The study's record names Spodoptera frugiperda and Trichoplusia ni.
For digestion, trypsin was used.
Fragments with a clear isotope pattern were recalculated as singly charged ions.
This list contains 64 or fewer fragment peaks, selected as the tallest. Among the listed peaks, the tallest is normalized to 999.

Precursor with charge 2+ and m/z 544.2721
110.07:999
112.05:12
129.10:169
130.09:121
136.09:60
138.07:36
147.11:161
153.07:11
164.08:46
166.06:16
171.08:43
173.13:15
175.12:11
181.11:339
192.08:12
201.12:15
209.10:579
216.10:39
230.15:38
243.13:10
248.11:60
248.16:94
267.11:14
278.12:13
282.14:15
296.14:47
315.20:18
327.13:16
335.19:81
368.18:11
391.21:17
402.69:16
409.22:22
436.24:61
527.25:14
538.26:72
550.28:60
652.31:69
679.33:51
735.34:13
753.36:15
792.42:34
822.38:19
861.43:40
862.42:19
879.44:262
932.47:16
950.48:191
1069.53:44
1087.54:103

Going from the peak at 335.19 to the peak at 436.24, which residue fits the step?
Gap of 101.05 observed, consistent with residue mass 101.05 for threonine (T).

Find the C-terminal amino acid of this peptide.
Lysine, i.e. K.

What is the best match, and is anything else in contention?
HASLENTSTK (0.99)

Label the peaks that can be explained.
{"147.11": "y1 +K", "248.16": "y2 +T", "335.19": "y3 +S", "436.24": "y4 +T", "550.28": "y5 +N", "679.33": "y6 +E", "792.42": "y7 +L", "879.44": "y8 +S", "950.48": "y9 +A", "209.10": "b2 +HA", "296.14": "b3 +S", "409.22": "b4 +L", "538.26": "b5 +E", "652.31": "b6 +N", "753.36": "b7 +T", "129.10": "y1-18", "130.09": "y1-17", "230.15": "y2-18", "861.43": "y8-18", "862.42": "y8-17", "932.47": "y9-18", "278.12": "b3-18", "391.21": "b4-18", "735.34": "b7-18", "368.18": "b7-18^2", "822.38": "b8-18", "181.11": "a2", "1087.54": "prec", "173.13": "int. SL-28", "201.12": "int. SL", "216.10": "int. NT", "243.13": "int. LE", "110.07": "imm. H"}

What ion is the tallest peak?
The identity of the m/z 110.07 peak is imm. H: the immonium ion of histidine.

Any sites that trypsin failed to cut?
No, none.